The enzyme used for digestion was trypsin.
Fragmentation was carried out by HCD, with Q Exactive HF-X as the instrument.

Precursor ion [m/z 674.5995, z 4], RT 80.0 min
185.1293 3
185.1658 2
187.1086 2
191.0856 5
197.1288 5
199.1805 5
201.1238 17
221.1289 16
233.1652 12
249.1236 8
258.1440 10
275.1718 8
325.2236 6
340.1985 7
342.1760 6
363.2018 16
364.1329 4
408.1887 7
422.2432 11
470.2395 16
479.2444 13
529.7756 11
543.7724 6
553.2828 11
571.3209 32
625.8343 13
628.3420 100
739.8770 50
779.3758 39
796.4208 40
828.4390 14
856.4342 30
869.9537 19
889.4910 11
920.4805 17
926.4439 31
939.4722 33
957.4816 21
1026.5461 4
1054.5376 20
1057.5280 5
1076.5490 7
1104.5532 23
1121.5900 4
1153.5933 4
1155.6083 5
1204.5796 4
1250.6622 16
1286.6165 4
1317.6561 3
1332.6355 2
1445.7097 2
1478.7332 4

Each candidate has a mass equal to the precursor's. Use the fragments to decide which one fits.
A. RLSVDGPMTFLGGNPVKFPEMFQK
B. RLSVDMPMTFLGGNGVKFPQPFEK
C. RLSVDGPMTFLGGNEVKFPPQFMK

RLSVDGPMTFLGGNPVKFPEMFQK, option A.

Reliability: 0.99
Identified fragments:
b_6 628.3420
y_13²⁺ 739.8770
y_14²⁺ 796.4208
y_6 779.3758
b_9-H2O 939.4722
b_5 571.3209
y_7 926.4439
b_8 856.4342
b_10 1104.5532
b_9 957.4816
y_8 1054.5376
y_15²⁺ 869.9537
LS internal 201.1238
y_16²⁺ 920.4805
b_7²⁺ 363.2018
y_10 1250.6622
b_9-H2O²⁺ 470.2395
TF-CO internal 221.1289
a_8 828.4390
y_10²⁺ 625.8343
b_9²⁺ 479.2444
y_4 553.2828
y_3 422.2432
y_2-NH3 258.1440
TF internal 249.1236
y_2 275.1718
b_3-NH3 340.1985
LGGN internal 342.1760
PVK internal 325.2236
b_10-H2O²⁺ 543.7724
PV internal 197.1288
y_13 1478.7332
b_14 1445.7097
SV internal 187.1086